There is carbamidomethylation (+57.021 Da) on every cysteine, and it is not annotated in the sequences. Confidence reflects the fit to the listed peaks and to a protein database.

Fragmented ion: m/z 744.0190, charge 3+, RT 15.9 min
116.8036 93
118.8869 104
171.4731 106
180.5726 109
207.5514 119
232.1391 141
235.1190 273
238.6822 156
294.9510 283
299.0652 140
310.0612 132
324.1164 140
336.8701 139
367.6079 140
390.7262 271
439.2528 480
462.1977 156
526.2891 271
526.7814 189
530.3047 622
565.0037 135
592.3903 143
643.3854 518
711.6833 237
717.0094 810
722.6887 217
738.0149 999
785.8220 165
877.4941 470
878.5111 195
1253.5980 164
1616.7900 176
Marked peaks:
precursor-H2O³⁺	738.0149
y5	530.3047
y6	643.3854
y8²⁺	439.2528
y8	877.4941
int. PH	235.1190
y7²⁺	390.7262
y10²⁺	526.2891
b14-NH3²⁺	785.8220
y2	232.1391
Possible sequences:
- QM[Oxidation]EKDETVSDSSPHIANIGR | 90%
Chemical formula: C90H148N28O36S; Error: +0.9 ppm; Cleavages seen: 6 of 19; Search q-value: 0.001; Neutral mass: 2229.035 Da

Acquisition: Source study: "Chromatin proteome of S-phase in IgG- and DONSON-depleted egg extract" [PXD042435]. This sample is of Xenopus laevis origin. Protease: trypsin. Acquired on Orbitrap Fusion Lumos.